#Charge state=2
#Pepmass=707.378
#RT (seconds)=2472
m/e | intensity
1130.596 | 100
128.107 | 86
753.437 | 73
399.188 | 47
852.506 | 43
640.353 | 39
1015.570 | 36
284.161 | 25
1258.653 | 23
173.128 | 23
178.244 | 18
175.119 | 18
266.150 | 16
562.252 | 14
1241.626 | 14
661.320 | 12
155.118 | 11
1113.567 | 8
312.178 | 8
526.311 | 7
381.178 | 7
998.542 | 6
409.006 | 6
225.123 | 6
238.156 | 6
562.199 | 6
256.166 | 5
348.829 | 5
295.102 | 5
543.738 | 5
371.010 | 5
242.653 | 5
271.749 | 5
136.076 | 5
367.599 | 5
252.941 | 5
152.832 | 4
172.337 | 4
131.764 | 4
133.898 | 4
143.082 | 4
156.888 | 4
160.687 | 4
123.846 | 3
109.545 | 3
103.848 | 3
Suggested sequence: [Acetyl]-IQDYVINTLHR - 85%
Mods: acetylation on the N-terminus; Chemical formula: C63H100N18O19; Calculated mass: 1412.7412 Da; Order not fixed by the main ion series: T8-L9
Peak assignments: 1130.596 (y9); 128.107 (a1); 753.437 (y6); 399.188 (b3); 852.506 (y7); 640.353 (y5); 1015.570 (y8); 284.161 (b2); 1258.653 (y10); 175.119 (y1); 266.150 (b2-H2O); 562.252 (b4); 1241.626 (y10-NH3); 661.320 (b5); 1113.567 (y9-NH3); 312.178 (y2); 526.311 (y4); 381.178 (b3-H2O); 998.542 (y8-NH3); 256.166 (a2); 136.076 (immonium Y)

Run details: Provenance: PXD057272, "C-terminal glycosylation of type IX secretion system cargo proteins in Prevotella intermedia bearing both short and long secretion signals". Species of origin: Prevotella intermedia ATCC 25611 = DSM 20706. Protease for the digest: trypsin. MS used: Orbitrap Fusion Lumos.